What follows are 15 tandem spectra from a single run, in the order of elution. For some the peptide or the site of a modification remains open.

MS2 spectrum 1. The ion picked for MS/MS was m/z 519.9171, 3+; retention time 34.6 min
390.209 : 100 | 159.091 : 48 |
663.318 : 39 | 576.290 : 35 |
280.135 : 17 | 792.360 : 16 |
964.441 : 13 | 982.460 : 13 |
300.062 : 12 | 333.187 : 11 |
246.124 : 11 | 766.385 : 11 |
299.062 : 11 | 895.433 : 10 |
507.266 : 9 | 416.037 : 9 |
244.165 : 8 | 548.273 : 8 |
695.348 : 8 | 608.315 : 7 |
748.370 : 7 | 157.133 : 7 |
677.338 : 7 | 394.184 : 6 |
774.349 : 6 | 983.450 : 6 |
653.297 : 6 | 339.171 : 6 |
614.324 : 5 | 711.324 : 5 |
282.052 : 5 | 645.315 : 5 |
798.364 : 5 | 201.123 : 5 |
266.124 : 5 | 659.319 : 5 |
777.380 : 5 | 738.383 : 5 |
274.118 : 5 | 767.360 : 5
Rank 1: LAGHQTSAESWGTGR
Match confidence: firm, 99%
Lower-ranked matches: none
Calculated mass: 1556.7332 Da; Matched intensity: 79%; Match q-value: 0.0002; Termini: one end was not made by the enzyme; Residues the ladder does not order: L1-Q5, T13-R15
What each peak is: y3 at 333.187; y4 at 390.209; y5 at 576.290; y6 at 663.318; y7 at 792.360; b5 at 507.266; b6 at 608.315; b7 at 695.348; b8 at 766.385; b9 at 895.433; b10 at 982.460; y5-NH3(2+) at 280.135; y6-H2O at 645.315; y7-H2O at 774.349; b7-H2O at 677.338; b7-H2O(2+) at 339.171; b8-H2O at 748.370; b10-H2O at 964.441; a2 at 157.133; int(SW-CO) at 246.124; int(HQ) at 266.124; int(SW) at 274.118; int(AGHQ) at 394.184; immonium W at 159.091

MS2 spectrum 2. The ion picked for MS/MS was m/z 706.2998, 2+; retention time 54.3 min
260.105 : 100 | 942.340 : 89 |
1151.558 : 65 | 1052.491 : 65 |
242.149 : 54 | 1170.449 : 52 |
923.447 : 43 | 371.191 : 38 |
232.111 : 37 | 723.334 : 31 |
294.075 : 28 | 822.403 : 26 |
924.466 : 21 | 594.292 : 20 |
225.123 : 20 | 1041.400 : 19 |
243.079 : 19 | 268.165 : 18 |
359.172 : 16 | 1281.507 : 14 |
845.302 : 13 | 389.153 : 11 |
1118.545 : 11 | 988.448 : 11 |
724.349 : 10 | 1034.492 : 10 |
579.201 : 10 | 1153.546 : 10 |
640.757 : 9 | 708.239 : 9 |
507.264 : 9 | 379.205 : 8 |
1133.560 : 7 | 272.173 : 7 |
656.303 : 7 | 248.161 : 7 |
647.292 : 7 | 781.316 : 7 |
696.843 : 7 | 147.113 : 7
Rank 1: LQEVPHEGPMC(cam)D
Match confidence: firm, 99%
Lower-ranked matches: none
Calculated mass: 1410.5908 Da; Matched intensity: 39%; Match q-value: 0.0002; Termini: one end was not made by the enzyme; Residues the ladder does not order: L1-Q2, G8-M10, C11-D12
What each peak is: y2 at 294.075; y5 at 579.201; y6 at 708.239; y7 at 845.302; y8 at 942.340; y9 at 1041.400; y10 at 1170.449; b2 at 242.149; b3 at 371.191; b10 at 1118.545; y11-NH3 at 1281.507; y11-H2O(2+) at 640.757; b2-NH3 at 225.123

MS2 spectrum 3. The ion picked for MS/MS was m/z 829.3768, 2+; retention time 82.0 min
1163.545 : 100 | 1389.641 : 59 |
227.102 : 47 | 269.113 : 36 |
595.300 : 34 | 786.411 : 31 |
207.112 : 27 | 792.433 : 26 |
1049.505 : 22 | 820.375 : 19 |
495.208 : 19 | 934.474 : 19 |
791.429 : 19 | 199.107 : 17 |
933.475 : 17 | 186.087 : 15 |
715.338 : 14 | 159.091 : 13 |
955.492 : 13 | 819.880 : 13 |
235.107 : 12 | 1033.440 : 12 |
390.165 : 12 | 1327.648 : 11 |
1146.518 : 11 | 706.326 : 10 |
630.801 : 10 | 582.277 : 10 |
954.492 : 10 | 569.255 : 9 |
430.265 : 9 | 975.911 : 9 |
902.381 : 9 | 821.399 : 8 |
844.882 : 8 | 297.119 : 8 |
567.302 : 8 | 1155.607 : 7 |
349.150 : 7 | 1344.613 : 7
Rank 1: GTWIHPEIDNPEYS
Match confidence: firm, 99%
Lower-ranked matches: none
Calculated mass: 1656.7420 Da; Matched intensity: 61%; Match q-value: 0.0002; Termini: one end was not made by the enzyme; Residues the ladder does not order: G1-H5, P6-E7, Y13-S14
What each peak is: y2 at 269.113; y4 at 495.208; b5 at 595.300; b7 at 821.399; b8 at 934.474; b9 at 1049.505; b10 at 1163.545; b10(2+) at 582.277; b11(2+) at 630.801; b12 at 1389.641; b10-NH3 at 1146.518; a5 at 567.302; precursor-H2O(2+) at 820.375; int(PE-CO) at 199.107; int(PE) at 227.102; int(PEY) at 390.165; int(PEIDN) at 569.255; immonium W at 159.091

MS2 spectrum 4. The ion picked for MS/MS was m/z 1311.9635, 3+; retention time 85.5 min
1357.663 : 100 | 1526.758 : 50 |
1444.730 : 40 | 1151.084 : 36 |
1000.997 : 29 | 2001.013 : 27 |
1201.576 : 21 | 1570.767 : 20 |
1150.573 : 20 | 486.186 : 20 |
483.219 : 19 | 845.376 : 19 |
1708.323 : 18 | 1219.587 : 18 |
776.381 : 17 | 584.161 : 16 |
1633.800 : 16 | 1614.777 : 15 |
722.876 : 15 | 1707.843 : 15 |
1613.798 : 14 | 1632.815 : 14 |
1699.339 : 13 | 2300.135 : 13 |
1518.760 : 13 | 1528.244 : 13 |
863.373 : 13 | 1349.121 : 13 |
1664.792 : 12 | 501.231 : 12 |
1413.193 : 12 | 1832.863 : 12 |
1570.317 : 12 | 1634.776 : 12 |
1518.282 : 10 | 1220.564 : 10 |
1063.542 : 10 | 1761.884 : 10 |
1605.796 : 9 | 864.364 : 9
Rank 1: SGSTSVSTSSPLQPSETPTTPAAESTPNGLSTVSHEYLK via the M+1 peak
Match confidence: good, 90%
Lower-ranked matches: none
Calculated mass: 3931.8811 Da; Matched intensity: 65%; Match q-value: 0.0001; Species: Cricetulus griseus; Residues the ladder does not order: S1-V6, S7-T8, P11-Q13, P14-T17, P18-T20, P21-A23, S25-T26, P27-L30, S31-V33, S34-K39
What each peak is: y6 at 776.381; y9 at 1063.542; y13 at 1444.730; y13(2+) at 722.876; y15 at 1632.815; y16 at 1761.884; y19 at 2001.013; y19(2+) at 1000.997; y22 at 2300.135; y22(2+) at 1150.573; y26(2+) at 1357.663; y29(2+) at 1526.758; y31(2+) at 1613.798; y33(2+) at 1707.843; b13 at 1219.587; y27-NH3(2+) at 1413.193; y33-NH3(2+) at 1699.339; b6-H2O at 501.231; b10-H2O at 863.373; b13-H2O at 1201.576; y22(2+) isotope at 1151.084

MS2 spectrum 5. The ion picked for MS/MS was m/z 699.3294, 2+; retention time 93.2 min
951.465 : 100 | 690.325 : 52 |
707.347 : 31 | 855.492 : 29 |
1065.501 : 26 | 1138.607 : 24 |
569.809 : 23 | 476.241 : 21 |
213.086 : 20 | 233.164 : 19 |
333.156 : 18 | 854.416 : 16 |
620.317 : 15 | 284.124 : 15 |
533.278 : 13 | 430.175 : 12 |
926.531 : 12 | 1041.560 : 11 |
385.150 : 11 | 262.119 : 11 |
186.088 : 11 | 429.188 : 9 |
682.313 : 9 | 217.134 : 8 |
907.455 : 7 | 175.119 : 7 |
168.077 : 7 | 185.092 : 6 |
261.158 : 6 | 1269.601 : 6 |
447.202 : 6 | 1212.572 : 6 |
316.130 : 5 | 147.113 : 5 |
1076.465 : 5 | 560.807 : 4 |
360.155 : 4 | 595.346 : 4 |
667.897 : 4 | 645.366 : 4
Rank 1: QGFNPFSSGGPFR
Match confidence: firm, 99%
Lower-ranked matches: none
Calculated mass: 1396.6524 Da; Matched intensity: 63%; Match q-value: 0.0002; Termini: one end was not made by the enzyme; Residues the ladder does not order: G9-P11
What each peak is: y1 at 175.119; y5 at 533.278; y6 at 620.317; y7 at 707.347; y8 at 854.416; y9 at 951.465; y9(2+) at 476.241; y10 at 1065.501; y11 at 1212.572; y12 at 1269.601; b2 at 186.088; b3 at 333.156; b4 at 447.202; b11 at 1076.465; b2-H2O at 168.077; b3-NH3 at 316.130; b4-H2O at 429.188; b4-NH3 at 430.175; precursor-H2O(2+) at 690.325; int(FN) at 262.119

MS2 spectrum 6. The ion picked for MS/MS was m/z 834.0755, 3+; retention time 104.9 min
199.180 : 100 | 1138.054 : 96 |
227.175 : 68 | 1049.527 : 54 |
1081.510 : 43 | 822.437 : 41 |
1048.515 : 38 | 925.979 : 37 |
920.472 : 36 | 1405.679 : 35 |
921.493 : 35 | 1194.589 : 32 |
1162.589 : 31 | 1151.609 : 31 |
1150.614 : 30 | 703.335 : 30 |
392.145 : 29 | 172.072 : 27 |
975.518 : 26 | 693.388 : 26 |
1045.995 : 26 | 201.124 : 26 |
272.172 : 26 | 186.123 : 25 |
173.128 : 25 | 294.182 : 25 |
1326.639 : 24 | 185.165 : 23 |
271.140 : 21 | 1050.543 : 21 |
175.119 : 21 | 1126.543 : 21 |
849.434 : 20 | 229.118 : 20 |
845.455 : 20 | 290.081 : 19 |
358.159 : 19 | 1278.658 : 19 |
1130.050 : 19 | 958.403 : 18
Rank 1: GYC(cam)EVTTPTLVQTQ(deam)VEGGATLFK
Match confidence: fair, 75%
Lower-ranked matches: GYC(cam)EVTTPTLVQ(deam)TQVEGGATLFK (speculative, 10%); another sequence or form (speculative, 15%)
What each peak is for the leading candidate: y2 at 294.182; y7 at 693.388; y8 at 822.437; y9 at 921.493; y10 at 1050.543; y11 at 1151.609; y16(2+) at 845.455

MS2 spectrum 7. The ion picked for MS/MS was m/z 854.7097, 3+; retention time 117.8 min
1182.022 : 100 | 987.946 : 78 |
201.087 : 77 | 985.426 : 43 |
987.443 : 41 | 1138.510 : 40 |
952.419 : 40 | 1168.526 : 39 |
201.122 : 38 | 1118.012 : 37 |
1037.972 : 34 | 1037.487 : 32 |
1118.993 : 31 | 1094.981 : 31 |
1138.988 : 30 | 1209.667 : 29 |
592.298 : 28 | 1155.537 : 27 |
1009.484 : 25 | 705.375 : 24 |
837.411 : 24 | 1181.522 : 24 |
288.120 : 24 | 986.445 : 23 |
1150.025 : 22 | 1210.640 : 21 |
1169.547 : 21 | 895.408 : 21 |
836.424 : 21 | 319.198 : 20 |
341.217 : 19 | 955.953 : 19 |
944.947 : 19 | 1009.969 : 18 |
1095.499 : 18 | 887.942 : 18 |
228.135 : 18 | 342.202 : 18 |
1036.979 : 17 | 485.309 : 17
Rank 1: AESSDVANAVLDGADC(cam)IM(ox)LSGETAK plus a sodium ion in place of a proton (+21.982 Da), site not determined
Match confidence: tentative, 40%
Lower-ranked matches: another sequence or form (tentative, 60%)
What each peak is: y3 at 319.198; y6 at 592.298; y7 at 705.375; y19(2+) at 987.443; y20(2+) at 1036.979; y23(2+) at 1181.522; b2 at 201.087; b3 at 288.120; y2-NH3 at 201.122; y19(2+) isotope at 987.946; y20(2+) isotope at 1037.487

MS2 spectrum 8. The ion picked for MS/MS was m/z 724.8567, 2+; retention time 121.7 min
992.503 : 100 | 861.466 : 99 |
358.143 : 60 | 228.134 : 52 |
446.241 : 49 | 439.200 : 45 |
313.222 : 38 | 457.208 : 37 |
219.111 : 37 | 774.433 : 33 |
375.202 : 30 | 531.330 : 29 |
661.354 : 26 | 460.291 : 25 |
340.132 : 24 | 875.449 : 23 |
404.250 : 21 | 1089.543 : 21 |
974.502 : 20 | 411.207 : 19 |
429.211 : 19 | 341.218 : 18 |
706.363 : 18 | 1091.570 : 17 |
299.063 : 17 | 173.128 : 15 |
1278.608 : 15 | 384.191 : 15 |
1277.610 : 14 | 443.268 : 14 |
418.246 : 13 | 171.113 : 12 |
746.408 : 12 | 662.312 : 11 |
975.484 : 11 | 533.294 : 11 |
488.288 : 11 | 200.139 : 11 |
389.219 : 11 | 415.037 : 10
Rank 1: C(pyrocam)LTVMSLQESGLK
Match confidence: fair, 70%
Lower-ranked matches: another sequence or form (speculative, 30%)
What each peak is: y4 at 404.250; y5 at 533.294; y6 at 661.354; y7 at 774.433; y8 at 861.466; y9 at 992.503; y10 at 1091.570; b3 at 358.143; b4 at 457.208; y9-H2O at 974.502; y9-NH3 at 975.484; b3-H2O at 340.132; b4-H2O at 439.200; int(GL) at 171.113

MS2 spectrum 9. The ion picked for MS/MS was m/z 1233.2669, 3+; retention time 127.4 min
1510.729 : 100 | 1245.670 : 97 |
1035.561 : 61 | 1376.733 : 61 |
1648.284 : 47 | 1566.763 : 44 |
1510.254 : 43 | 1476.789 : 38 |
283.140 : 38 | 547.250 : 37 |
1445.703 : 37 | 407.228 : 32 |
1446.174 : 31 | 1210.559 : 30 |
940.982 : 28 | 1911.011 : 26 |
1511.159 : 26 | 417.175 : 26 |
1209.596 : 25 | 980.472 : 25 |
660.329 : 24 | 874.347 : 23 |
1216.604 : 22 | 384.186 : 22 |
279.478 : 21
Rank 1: GATATYIEEEDVNNYSIHDVVMPLPGFDVIYPK via the M+1 peak
Match confidence: good, 90%
Lower-ranked matches: none
Calculated mass: 3695.7705 Da; Matched intensity: 57%; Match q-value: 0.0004; Residues the ladder does not order: G1-T5, I7-E8, E9-V12, N13-V21, P23-L24, P25-I30, Y31-K33
What each peak is: y3 at 407.228; y9 at 1035.561; y11 at 1245.670; y12 at 1376.733; y21(2+) at 1209.596; y25(2+) at 1445.703; y27(2+) at 1566.763; y28(2+) at 1648.284; b4-H2O at 283.140; b5-H2O at 384.186; b6-H2O at 547.250; b7-H2O at 660.329; int(PGFD) at 417.175

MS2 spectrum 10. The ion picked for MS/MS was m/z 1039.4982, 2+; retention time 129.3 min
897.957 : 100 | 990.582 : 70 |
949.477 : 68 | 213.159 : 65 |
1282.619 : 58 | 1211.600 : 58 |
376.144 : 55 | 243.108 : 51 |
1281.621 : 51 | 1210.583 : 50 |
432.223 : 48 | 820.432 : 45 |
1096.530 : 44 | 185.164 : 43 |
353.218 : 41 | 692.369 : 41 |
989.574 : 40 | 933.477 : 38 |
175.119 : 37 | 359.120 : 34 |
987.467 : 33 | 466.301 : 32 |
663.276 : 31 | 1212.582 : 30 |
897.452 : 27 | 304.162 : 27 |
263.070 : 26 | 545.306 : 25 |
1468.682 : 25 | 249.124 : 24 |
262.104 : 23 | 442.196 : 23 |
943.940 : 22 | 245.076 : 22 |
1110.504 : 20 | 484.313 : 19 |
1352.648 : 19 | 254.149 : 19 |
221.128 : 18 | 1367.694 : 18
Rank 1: VIISAPSADAPM(ox)FVMGVNQD
Match confidence: fair, 80%
Lower-ranked matches: another sequence or form (speculative, 20%)
What each peak is: y2 at 262.104; y3 at 376.144; y6 at 663.276; b2 at 213.159; b5 at 484.313; y2-NH3 at 245.076; y3-NH3 at 359.120; b5-H2O at 466.301; a2 at 185.164; int(PSADA) at 442.196

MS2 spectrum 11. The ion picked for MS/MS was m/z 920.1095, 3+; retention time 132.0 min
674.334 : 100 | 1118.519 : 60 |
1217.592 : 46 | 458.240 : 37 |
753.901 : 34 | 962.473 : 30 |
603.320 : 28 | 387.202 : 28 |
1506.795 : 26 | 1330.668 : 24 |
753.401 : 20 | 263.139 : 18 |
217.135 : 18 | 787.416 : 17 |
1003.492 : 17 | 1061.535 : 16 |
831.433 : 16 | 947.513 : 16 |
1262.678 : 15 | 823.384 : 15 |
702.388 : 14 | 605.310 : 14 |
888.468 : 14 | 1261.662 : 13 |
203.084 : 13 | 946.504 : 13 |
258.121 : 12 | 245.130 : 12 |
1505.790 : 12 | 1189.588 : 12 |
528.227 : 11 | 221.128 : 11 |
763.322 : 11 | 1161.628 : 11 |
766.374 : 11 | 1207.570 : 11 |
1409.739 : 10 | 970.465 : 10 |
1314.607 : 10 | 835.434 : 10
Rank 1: SIWAFGPDATGPNILVDDTLPSEVDK via the M+1 peak
Match confidence: tentative, 55%
Lower-ranked matches: SIWAFGPDATGPN(deam)ILVDDTLPSEVDK (speculative, 25%); another sequence or form (speculative, 20%)
What each peak is for the leading candidate: y6 at 674.334; y7 at 787.416; y8 at 888.468; y9 at 1003.492; y10 at 1118.519; y11 at 1217.592; y12 at 1330.668; b3 at 387.202; b4 at 458.240; b5 at 605.310; b13 at 1314.607; int(WA) at 258.121; int(PSEVD) at 528.227

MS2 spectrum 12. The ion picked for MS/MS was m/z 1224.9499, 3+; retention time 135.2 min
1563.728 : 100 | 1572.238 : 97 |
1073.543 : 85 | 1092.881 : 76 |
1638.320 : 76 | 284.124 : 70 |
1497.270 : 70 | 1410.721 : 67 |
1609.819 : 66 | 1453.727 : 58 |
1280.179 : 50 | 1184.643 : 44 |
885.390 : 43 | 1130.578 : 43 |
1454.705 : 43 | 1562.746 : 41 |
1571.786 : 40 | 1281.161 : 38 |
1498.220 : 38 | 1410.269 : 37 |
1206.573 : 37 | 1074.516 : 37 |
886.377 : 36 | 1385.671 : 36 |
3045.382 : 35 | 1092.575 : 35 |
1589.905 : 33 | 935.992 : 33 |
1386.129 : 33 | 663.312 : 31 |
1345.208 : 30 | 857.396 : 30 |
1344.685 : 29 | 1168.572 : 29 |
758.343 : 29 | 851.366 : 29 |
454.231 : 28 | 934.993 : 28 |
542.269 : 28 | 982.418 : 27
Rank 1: GPELGPQSSMEGDVLDTLEALGYKGPLLEEQALSK via the M+1 peak
Match confidence: tentative, 60%
Lower-ranked matches: another sequence or form (tentative, 40%)
What each peak is: y11 at 1184.643; y24(2+) at 1280.179; y25(2+) at 1344.685; y27(2+) at 1453.727; y28(2+) at 1497.270; y30(2+) at 1609.819; y31(2+) at 1638.320; b3 at 284.124; b5 at 454.231

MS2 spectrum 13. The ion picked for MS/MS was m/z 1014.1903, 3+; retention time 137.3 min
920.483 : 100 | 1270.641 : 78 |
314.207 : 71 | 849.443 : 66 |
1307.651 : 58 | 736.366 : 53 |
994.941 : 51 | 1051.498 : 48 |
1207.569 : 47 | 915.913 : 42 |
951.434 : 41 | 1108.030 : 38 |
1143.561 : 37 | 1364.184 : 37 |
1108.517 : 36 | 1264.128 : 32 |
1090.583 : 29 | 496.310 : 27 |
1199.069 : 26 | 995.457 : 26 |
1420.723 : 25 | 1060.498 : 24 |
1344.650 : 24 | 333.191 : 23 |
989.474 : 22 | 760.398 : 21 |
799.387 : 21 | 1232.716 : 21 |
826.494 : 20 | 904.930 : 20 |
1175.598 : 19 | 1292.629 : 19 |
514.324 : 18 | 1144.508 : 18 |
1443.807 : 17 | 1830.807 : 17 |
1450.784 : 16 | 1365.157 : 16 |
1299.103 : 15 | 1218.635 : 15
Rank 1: no peptide assigned

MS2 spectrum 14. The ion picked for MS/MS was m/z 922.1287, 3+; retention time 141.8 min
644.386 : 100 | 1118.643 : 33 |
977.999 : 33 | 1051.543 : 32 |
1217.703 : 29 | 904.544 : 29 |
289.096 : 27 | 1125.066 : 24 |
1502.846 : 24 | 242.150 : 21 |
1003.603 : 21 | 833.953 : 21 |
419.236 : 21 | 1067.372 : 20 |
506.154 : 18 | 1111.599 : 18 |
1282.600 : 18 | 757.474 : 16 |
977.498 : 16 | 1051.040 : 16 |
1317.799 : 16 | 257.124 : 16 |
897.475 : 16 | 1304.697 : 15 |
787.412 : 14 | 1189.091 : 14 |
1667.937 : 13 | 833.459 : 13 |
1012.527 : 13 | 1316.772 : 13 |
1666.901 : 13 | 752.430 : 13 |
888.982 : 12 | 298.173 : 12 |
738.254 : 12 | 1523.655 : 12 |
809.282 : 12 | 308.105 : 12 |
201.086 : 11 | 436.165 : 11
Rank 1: GLKDAGLLDEVIQEFQQELEETMK via the M+1 peak
Match confidence: tentative, 60%
Lower-ranked matches: another sequence or form (tentative, 40%)
What each peak is: y10 at 1282.600; b10 at 1012.527; b11 at 1111.599

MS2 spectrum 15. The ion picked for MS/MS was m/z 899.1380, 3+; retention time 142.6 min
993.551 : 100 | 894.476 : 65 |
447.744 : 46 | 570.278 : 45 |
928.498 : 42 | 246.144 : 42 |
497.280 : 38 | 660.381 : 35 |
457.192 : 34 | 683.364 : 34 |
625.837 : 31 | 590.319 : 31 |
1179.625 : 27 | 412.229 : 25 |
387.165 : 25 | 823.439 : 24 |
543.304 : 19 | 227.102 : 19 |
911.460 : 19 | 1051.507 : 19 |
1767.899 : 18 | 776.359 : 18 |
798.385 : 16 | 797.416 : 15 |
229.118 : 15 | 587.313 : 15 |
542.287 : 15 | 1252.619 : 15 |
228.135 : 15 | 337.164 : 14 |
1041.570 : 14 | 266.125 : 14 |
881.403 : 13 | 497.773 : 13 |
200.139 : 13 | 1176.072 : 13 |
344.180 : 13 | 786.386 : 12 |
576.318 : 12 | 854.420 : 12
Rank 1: GHAAPILYAVWAEAGFLPETELLNL
Match confidence: good, 90%
Lower-ranked matches: none
Calculated mass: 2694.4057 Da; Matched intensity: 78%; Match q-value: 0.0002; Species: Cricetulus griseus; Termini: one end was not made by the enzyme; Residues the ladder does not order: G1-A3, P5-L7, E13-F16, P18-L23, N24-L25
What each peak is: y2 at 246.144; y8 at 928.498; y9 at 1041.570; b3 at 266.125; b4 at 337.164; b7 at 660.381; b8 at 823.439; b8(2+) at 412.229; b9 at 894.476; b9(2+) at 447.744; b10 at 993.551; b10(2+) at 497.280; b11 at 1179.625; b11(2+) at 590.319; b12(2+) at 625.837; b17 at 1767.899; y2-H2O at 228.135; y2-NH3 at 229.118; y8-NH3 at 911.460; int(PE) at 227.102; int(TEL) at 344.180; int(WAE) at 387.165; int(PETE) at 457.192; int(PETEL) at 570.278; int(PETELL) at 683.364

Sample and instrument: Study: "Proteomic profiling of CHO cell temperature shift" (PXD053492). The sample was sourced from Cricetulus griseus. Cells were lysed in RIPA buffer with sonication, then digested with trypsin by semi-automated SP3. Peptides were separated by nano C18 reversed-phase LC with a 150 min gradient and analysed by Orbitrap DDA (top 20 HCD) in positive mode. Experimental condition: strain: CHO-K1 (monoclonal antibody producing); material: cells; medium: SFM-II; treatment: 37 °C (no shift). Digestion was done with trypsin. Acquisition details: instrument Orbitrap Eclipse, fragmentation HCD.